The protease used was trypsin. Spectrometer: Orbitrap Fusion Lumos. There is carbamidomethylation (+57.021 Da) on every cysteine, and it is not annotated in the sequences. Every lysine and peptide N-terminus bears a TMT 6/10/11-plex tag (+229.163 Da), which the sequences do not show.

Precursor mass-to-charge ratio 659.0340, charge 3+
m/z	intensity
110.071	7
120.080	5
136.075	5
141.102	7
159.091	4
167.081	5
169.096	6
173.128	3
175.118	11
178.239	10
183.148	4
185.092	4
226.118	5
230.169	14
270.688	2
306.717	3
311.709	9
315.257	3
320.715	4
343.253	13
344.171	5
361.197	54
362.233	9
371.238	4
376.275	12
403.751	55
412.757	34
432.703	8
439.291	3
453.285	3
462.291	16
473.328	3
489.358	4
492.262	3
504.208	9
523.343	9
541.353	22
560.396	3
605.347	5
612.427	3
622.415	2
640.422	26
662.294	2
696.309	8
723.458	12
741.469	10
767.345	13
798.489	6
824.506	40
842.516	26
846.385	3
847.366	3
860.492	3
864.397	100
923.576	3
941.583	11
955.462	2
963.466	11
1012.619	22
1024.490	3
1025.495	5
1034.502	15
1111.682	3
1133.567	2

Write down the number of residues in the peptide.
It contains 16 residues.

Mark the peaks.
136.075 Imm-Y; 141.102 internal-PA-CO; 159.091 Imm-W; 169.096 internal-PA; 175.118 y1; 226.118 internal-PAG; 230.169 whole tag; 315.257 a1; 343.253 b1; 344.171 y2-NH3; 361.197 y2; 432.703 y7²⁺; 504.208 internal-PAGYD; 523.343 b3-H2O; 541.353 b3; 612.427 a4; 622.415 b4-H2O; 640.422 b4; 696.309 y5; 723.458 b5-H2O; 741.469 b5; 767.345 y6; 824.506 b6-H2O; 842.516 b6; 846.385 y7-H2O; 847.366 y7-NH3; 864.397 y7; 923.576 b7-H2O; 941.583 b7; 963.466 y8; 1012.619 b8; 1034.502 y9; 1111.682 b9; 1133.567 y10

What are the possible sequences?
LPTVTTVAVPAGYDWR, probability 99%

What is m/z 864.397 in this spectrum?
The signal at m/z 864.397 is annotated y7: the last 7 residues (PAGYDWR), charge 1+.

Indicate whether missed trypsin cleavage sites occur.
None present.

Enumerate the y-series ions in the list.
y1, y2, y5, y6, y7, y8, y9 and y10.

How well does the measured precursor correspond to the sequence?
A theoretical m/z of 659.0332 puts the error at +1.2 ppm.